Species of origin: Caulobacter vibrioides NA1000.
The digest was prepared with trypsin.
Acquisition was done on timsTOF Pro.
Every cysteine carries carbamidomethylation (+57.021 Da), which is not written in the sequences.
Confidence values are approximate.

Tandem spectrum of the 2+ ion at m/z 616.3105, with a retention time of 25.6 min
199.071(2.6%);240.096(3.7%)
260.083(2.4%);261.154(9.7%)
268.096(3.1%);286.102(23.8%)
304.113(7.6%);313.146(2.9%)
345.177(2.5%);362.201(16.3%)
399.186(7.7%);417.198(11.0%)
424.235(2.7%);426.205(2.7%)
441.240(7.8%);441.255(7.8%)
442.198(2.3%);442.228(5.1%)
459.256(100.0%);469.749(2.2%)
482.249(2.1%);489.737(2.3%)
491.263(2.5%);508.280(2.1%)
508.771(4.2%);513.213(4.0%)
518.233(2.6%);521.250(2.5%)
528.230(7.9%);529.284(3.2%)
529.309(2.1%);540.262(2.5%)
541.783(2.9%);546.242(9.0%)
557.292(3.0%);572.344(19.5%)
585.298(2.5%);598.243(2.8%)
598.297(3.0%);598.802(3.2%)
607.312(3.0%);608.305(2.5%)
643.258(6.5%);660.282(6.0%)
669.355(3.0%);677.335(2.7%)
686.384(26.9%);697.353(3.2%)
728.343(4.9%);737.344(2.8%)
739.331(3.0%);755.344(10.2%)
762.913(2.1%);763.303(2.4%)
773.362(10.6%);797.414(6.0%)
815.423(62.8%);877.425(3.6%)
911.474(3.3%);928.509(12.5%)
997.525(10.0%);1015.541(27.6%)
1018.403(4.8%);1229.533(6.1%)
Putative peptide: DTSLENIPTNK
How sure: 99%
Other candidates: none found
Monoisotopic mass: 1230.6092 Da
Precursor mass error: -2.2 ppm
Intensity explained: 79%
Bonds covered: 8 of 10
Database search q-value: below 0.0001
Source protein: Two-component response regulator (CCNA_02783, A0A0H3CD37)
Location: 32-42
Observed mass: 1230.606 Da
What each peak is: 261.154 y2, 362.201 y3, 459.256 y4, 572.344 y5, 686.384 y6, 815.423 y7, 928.509 y8, 1015.541 y9, 508.280 y9 2+, 304.113 b3, 417.198 b4, 546.242 b5, 660.282 b6, 773.362 b7, 345.177 y3-NH3, 441.240 y4-H2O, 442.228 y4-NH3, 669.355 y6-NH3, 797.414 y7-H2O, 911.474 y8-NH3, 997.525 y9-H2O, 199.071 b2-H2O, 286.102 b3-H2O, 399.186 b4-H2O, 528.230 b5-H2O, 643.258 b6-NH3, 755.344 b7-H2O, 607.312 p-H2O 2+